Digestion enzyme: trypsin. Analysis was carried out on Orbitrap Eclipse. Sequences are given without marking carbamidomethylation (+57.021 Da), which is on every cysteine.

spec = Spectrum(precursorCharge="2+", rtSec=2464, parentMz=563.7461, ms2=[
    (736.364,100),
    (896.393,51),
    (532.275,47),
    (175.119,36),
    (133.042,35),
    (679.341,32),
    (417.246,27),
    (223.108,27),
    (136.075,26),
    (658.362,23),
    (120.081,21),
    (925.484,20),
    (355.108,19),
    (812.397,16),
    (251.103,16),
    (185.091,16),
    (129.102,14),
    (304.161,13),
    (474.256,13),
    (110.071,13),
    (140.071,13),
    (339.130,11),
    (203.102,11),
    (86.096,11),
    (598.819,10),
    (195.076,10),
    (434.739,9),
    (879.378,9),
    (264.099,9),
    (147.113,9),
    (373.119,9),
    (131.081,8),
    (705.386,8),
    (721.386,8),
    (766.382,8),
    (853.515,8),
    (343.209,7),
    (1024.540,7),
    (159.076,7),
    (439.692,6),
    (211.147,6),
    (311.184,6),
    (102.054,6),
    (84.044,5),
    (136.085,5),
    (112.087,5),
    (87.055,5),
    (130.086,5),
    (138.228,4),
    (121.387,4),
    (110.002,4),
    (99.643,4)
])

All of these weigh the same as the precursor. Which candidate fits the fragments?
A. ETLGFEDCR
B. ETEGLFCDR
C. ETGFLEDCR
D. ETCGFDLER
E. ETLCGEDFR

Candidate D.

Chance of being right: 0.99
Matched peaks:
84.044 → Imm-E-H2O
86.096 → Imm-L/I
102.054 → a1
112.087 → Imm-R-NH3
120.081 → Imm-F
133.042 → Imm-C(cam)
175.119 → y1
203.102 → a2
304.161 → y2
373.119 → b3-H2O
417.246 → y3
439.692 → y7-H2O^2
532.275 → y4
679.341 → y5
736.364 → y6
896.393 → y7